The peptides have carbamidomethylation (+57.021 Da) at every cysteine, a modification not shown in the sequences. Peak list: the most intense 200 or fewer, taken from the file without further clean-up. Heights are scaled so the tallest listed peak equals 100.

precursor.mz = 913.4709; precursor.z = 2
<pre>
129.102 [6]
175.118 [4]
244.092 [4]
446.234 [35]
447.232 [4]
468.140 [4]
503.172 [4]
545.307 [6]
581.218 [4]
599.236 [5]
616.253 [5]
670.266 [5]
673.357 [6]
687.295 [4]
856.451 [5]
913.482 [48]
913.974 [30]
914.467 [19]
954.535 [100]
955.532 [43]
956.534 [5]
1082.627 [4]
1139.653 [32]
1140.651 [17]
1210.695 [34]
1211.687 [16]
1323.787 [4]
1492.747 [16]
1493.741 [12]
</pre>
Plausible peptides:
  DGSENLAGKPALQVPSSR - 99%
Elemental formula: C76H128N24O28 | Calculated mass: 1824.9330 Da | Precursor mass error: -3.1 ppm | Cleavages seen: 9 of 17 | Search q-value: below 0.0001 | Measured neutral mass: 1824.927 Da
Fragment annotation:
m/z 175.118: y1+ +R
m/z 446.234: y4+ +PSS
m/z 545.307: y5+ +V
m/z 673.357: y6+ +Q
m/z 954.535: y9+ +PAL
m/z 1082.627: y10+ +K
m/z 1139.653: y11+ +G
m/z 1210.695: y12+ +A
m/z 1323.787: y13+ +L
m/z 503.172: b5+
m/z 616.253: b6+ +L
m/z 687.295: b7+ +A
m/z 599.236: b6-NH3+
m/z 670.266: b7-NH3+
m/z 244.092: internal-EN
m/z 955.532: y9+ iso1
m/z 956.534: y9+ iso2
m/z 1140.651: y11+ iso1

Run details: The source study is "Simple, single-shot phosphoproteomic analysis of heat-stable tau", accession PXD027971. The study's record names Macaca mulatta and Rattus norvegicus. Recorded for this sample: material: dorsolateral prefrontal cortex; time: 19.5 years of age; age group: aged, low tau phosphorylation; extract: heat-stable fraction, total lysate (unenriched). The digestion used trypsin. Instrument = Q Exactive.